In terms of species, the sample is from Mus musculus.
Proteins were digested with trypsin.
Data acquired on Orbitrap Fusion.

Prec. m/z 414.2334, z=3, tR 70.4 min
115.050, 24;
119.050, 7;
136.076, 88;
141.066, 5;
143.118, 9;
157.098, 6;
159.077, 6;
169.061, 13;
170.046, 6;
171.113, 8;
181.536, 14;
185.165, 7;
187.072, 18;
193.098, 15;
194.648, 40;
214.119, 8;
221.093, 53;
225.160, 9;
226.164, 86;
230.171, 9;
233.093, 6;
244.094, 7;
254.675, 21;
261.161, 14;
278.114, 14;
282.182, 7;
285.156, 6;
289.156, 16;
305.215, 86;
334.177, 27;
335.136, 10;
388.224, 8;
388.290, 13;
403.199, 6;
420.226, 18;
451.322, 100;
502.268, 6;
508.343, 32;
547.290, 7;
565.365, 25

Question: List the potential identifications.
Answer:
1) YGLVGGEGGK[TMTpro] (prob. 99%)

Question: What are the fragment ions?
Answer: y1+ at 451.32, y1++ at 226.16, y2+ at 508.34, y2++ at 254.68, y3+ at 565.37, b2+ at 221.09, b3+ at 334.18, b6+ at 547.29, a2+ at 193.10, int GG at 115.05, int GL-CO at 143.12, int VG at 157.10, int GE-CO at 159.08, int GE-H2O at 169.06, int GL at 171.11, int GE at 187.07, int VGG at 214.12, int GGE at 244.09, imm(Y) at 136.08, cleaved tag at 305.22

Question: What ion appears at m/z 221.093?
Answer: m/z 221.093 represents b2+, namely the first 2 residues (YG), charge 1+.

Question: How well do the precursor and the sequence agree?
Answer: Calculation gives m/z 414.2334, hence an error of 0.0 ppm.

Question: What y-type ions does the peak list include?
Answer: y1, y2 and y3.

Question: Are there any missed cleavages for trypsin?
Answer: None were missed.